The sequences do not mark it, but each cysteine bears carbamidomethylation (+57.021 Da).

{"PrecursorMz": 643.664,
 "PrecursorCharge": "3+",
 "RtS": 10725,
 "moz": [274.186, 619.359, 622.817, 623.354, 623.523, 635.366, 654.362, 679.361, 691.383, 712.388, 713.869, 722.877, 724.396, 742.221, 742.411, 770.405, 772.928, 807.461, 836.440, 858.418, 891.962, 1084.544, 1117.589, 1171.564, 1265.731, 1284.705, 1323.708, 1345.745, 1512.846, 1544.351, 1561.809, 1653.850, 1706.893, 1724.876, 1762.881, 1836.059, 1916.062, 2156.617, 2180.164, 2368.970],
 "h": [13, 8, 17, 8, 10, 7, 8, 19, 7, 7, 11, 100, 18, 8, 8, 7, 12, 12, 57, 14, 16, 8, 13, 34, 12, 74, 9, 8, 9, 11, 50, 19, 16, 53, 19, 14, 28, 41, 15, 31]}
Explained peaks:
y2+: 274.186
y11++: 622.817
y12++: 679.361
y13-H2O++: 713.869
y13++: 722.877
y15++: 836.440
y16-NH3++: 891.962
y15-H2O+: 1653.850
Likeliest peptide: [Acetyl]-SQNLSILGDRQTGQDVR
Probability correct: 90%
PTMs: acetylation on the N-terminus
Formula: C78H133N27O30
Intensity explained: 30%
Backbone bonds with an ion: 5 of 16
Neutral mass: 1927.970 Da

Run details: Taxon: Physcomitrium patens. Digestion: trypsin. The mass spectrometer used for acquisition was LTQ Orbitrap Velos.